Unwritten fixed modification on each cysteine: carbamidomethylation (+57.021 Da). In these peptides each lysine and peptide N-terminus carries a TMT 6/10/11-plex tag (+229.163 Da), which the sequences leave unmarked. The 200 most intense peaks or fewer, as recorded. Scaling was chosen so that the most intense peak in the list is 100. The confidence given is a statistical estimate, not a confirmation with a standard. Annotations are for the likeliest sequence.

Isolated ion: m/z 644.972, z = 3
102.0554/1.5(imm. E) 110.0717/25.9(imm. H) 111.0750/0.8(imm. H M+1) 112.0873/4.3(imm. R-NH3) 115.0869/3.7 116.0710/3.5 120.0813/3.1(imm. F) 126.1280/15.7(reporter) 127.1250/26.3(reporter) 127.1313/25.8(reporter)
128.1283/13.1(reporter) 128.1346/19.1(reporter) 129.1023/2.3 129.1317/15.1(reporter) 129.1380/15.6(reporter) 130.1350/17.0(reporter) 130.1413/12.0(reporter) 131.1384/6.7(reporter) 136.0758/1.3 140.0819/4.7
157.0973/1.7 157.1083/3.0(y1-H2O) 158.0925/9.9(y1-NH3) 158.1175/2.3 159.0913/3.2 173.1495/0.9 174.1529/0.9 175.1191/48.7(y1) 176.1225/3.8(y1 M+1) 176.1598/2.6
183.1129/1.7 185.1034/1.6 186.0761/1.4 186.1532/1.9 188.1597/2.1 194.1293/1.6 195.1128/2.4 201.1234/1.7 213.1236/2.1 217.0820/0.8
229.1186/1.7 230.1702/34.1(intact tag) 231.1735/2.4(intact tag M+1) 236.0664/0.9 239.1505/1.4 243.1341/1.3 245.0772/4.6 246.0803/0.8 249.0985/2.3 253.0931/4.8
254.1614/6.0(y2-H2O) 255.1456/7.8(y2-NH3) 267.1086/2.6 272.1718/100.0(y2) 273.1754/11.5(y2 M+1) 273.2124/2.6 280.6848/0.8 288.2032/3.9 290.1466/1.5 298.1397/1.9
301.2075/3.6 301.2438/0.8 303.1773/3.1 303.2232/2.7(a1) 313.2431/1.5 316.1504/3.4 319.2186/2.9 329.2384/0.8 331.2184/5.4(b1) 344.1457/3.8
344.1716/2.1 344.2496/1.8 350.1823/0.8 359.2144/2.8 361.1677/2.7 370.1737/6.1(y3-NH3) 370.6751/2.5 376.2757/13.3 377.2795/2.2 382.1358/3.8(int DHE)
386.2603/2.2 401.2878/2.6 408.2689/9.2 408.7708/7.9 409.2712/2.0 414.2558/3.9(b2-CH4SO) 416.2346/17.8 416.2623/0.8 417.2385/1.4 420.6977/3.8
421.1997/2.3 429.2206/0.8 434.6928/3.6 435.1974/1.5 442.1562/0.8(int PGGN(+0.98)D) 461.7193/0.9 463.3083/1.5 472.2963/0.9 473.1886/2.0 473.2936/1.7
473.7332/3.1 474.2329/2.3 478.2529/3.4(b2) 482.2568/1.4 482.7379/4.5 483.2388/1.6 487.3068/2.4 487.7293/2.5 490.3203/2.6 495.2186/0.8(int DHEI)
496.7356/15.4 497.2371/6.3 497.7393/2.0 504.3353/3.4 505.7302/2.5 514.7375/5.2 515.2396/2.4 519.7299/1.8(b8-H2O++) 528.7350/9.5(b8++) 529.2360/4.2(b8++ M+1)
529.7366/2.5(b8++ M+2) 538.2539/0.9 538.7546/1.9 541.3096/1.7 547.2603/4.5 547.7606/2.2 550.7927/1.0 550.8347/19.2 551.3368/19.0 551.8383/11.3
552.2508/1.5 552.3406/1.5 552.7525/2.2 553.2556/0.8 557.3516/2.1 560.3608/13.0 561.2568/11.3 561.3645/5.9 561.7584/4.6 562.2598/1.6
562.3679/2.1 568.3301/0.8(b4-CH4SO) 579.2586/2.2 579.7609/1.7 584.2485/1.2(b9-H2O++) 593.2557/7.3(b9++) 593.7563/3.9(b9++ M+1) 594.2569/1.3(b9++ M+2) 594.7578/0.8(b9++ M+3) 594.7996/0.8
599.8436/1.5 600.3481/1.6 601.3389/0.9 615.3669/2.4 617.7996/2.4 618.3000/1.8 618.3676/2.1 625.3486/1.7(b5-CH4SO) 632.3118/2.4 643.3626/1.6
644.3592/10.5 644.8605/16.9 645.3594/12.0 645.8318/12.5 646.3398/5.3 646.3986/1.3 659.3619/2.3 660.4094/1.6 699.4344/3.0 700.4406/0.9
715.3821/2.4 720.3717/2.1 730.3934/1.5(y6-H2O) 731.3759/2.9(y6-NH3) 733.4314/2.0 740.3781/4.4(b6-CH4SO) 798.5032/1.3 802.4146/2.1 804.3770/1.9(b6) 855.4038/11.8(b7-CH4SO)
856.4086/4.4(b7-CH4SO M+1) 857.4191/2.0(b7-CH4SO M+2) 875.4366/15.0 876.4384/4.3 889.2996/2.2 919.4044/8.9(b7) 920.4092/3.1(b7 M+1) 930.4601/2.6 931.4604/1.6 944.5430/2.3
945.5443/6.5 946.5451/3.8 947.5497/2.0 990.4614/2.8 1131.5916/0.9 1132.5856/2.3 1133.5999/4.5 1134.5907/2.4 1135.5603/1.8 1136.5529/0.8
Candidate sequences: {"TM(+15.99)PGGN(+0.98)DHEIFTDPR": "85%", "TMP(+15.99)GGN(+0.98)DHEIFTDPR": "10%"}
The site of the modification is ambiguous.
PTMs: oxidation on M2 and deamidation on N6
Matched intensity: 51%
Bond coverage: 8 of 14
Precursor neutral mass: 1931.894 Da

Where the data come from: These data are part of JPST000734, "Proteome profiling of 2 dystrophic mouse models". The sample derives from Mus musculus. Conditions of this sample: strain: C57BL/6 background; material: tibialis anterior muscle; health: mixed: healthy and Duchenne muscular dystrophy models; time: 80 weeks of age; multiplexed genotypes: wild type, mdx, mdx52 (3 mice each); fraction: IEF fraction 18. Protein digestion was performed with trypsin. Instrument and fragmentation method: Q Exactive, HCD.